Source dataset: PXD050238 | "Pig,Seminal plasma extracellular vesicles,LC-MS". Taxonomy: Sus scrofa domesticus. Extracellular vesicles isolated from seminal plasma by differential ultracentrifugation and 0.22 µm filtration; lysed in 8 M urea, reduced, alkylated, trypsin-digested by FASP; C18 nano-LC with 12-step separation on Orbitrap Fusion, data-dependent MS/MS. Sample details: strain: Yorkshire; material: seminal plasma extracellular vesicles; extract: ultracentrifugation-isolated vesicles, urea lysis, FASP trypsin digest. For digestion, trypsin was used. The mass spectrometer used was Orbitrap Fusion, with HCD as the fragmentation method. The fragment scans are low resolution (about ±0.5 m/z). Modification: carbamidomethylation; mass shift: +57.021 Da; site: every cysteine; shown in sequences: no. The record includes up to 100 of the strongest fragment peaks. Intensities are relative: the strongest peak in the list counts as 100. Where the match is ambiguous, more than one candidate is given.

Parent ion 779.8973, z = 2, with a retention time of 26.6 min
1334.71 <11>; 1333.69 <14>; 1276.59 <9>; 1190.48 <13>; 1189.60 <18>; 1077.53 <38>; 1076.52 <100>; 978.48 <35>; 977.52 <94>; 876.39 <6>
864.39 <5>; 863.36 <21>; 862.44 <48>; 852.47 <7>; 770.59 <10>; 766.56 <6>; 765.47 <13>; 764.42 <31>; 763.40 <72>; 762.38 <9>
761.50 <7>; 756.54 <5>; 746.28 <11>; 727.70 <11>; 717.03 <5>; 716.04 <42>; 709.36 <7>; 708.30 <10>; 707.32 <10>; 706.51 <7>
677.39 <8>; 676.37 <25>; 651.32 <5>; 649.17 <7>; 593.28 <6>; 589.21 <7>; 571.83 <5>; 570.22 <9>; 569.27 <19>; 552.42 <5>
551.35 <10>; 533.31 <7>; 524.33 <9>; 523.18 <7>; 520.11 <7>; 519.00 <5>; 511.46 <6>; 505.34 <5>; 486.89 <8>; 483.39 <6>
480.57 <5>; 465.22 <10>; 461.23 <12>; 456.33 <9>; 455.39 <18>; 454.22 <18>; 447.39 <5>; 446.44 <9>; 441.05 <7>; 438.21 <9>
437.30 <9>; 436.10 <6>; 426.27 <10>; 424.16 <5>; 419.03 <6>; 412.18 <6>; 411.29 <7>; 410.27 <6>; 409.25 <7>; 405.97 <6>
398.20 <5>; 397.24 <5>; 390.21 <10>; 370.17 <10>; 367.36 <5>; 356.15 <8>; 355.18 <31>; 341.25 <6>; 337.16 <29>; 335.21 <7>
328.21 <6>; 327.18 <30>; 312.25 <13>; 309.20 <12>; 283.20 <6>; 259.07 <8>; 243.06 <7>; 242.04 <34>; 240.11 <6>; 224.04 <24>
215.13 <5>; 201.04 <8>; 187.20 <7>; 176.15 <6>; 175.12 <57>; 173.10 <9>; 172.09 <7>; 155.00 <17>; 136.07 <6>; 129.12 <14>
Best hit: GAPGSIVN(+0.98)VSSQASQR [0.95]
Modifications: deamidation on N8
Chemical formula: C63H107N21O25
Calculated monoisotopic mass: 1557.7747 Da
Explained intensity: 51%
Peak annotations:
  129.12 b2
  175.12 y1
  283.20 b4
  370.17 b5
  390.21 y3
  461.23 y4
  465.22 b6-H2O
  483.39 b6
  589.21 y5
  676.37 y6
  677.39 y6 M+1
  716.04 y14++
  746.28 y7-NH3
  763.40 y7
  764.42 y7 M+1
  862.44 y8
  863.36 y8 M+1
  977.52 y9
  978.48 y9 M+1
  1076.52 y10
  1077.53 y10 M+1
  1189.60 y11
  1190.48 y11 M+1
  1276.59 y12
  1333.69 y13
  1334.71 y13 M+1